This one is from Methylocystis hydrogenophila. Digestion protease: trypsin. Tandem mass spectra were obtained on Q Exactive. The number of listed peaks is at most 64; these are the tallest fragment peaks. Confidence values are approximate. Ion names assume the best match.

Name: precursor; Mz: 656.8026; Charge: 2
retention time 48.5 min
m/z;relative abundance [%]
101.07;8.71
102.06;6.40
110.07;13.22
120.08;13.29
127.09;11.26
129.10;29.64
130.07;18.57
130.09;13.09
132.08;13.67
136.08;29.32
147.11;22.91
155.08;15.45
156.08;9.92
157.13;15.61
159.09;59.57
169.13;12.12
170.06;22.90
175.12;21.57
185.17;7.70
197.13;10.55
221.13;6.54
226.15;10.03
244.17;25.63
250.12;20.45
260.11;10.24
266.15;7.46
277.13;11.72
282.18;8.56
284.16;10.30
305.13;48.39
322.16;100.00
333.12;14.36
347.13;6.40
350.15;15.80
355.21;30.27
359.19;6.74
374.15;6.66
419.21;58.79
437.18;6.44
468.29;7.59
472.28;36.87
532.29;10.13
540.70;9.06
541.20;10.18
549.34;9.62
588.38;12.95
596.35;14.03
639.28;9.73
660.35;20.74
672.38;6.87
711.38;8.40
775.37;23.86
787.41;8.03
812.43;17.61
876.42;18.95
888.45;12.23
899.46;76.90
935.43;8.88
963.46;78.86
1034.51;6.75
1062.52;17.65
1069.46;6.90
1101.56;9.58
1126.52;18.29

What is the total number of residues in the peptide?
It contains 10 residues.

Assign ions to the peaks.
- immonium Q, 101.07
- immonium Y, 136.08
- immonium W, 159.09
- y1, 175.12
- y2-17, 305.13
- y2, 322.16
- b2, 350.15
- y3-64, 355.21
- y3, 419.21
- b3, 437.18
- y4-64, 468.29
- y4, 532.29
- y5-64, 596.35
- y5, 660.35
- y6-64, 711.38
- y6, 775.37
- y7-64, 812.43
- y7, 876.42
- y8-64, 899.46
- y8, 963.46
- y9-64, 1062.52
- y9, 1126.52

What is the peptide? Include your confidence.
* WYSTDQIPM[Oxidation]R 0.99

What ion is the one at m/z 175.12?
The peak at m/z 175.12 is the ion y1, which here means the last residue (R), charge 1+.

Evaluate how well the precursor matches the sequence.
Calc. m/z 656.8032, error -0.9 ppm.